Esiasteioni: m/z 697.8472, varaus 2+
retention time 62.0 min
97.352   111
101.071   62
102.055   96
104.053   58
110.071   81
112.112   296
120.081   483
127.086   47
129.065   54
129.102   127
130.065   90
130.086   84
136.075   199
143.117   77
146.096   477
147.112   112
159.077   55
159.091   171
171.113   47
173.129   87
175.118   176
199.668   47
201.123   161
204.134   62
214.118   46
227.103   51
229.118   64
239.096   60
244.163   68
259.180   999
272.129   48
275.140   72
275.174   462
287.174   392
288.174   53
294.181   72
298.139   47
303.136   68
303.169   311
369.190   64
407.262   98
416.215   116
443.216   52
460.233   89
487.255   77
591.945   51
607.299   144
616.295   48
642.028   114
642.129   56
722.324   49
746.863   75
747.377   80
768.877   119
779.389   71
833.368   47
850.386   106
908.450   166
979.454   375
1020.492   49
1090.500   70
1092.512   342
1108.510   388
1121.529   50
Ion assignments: 147.11 y1, 294.18 y2, 407.26 y3, 779.39 y6, 979.45 y8, 1108.51 y9, 287.17 b2, 416.22 b3, 487.26 b4, 616.30 b5, 129.10 y1-H2O, 130.09 y1-NH3, 1090.50 y9-H2O, 112.11 a1, 259.18 a2, 201.12 internal-DL-CO, 229.12 internal-DL, 101.07 immonium Q, 102.06 immonium E, 120.08 immonium F
Candidate: (+26.02)-LFEAEEQDLFK (confidence 70%); or none of these (confidence 30%)

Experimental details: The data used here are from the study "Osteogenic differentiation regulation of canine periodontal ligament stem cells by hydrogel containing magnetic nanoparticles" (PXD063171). The sample originates from Canis lupus lupus. Sample conditions: material: periodontal ligament stem cells. Enzyme used for proteolysis: trypsin. For these measurements the instrument was Q Exactive.